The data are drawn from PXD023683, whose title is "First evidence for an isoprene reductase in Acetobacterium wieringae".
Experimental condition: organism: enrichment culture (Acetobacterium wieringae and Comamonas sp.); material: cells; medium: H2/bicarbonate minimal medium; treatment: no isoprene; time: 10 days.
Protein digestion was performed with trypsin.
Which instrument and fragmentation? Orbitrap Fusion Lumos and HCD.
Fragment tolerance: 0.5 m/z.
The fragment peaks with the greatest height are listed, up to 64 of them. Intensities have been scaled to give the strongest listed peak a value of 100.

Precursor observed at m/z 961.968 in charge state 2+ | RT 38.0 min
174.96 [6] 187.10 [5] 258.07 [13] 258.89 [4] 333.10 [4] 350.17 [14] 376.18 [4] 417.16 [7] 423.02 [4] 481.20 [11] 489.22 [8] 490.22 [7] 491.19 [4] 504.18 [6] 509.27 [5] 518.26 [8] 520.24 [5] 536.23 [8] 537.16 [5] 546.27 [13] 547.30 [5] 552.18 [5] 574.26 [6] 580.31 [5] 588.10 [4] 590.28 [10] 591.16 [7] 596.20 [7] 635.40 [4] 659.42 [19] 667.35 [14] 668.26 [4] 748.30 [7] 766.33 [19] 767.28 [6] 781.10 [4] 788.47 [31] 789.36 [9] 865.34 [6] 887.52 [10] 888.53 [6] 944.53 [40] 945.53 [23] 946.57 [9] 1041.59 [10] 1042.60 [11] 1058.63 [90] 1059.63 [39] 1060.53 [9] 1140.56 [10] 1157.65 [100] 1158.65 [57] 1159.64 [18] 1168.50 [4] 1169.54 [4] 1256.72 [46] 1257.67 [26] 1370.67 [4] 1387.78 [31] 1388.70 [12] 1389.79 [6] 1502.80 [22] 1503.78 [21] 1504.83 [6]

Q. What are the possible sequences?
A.
1. ADAYDMVVNGVELGGGSIR - confident

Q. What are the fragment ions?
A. 1157.65 -> y12; 1058.63 -> y11; 1158.65 -> y12+i; 1256.72 -> y13; 944.53 -> y10; 1059.63 -> y11+i; 1387.78 -> y14; 788.47 -> y8; 1257.67 -> y13+i; 945.53 -> y10+i; 1502.80 -> y15; 1503.78 -> y15+i; 659.42 -> y7; 766.33 -> b7; 667.35 -> b6; 258.07 -> b3; 546.27 -> y6; 1388.70 -> y14+i; 1140.56 -> y12-NH3; 1041.59 -> y11-NH3; 887.52 -> y9; 789.36 -> y8+i; 518.26 -> b5-H2O; 489.22 -> y5; 536.23 -> b5; 748.30 -> b7-H2O; 865.34 -> b8; 767.28 -> b7+i; 888.53 -> y9+i; 547.30 -> y6+i; 187.10 -> b2; 1370.67 -> y14-NH3; 668.26 -> b6+i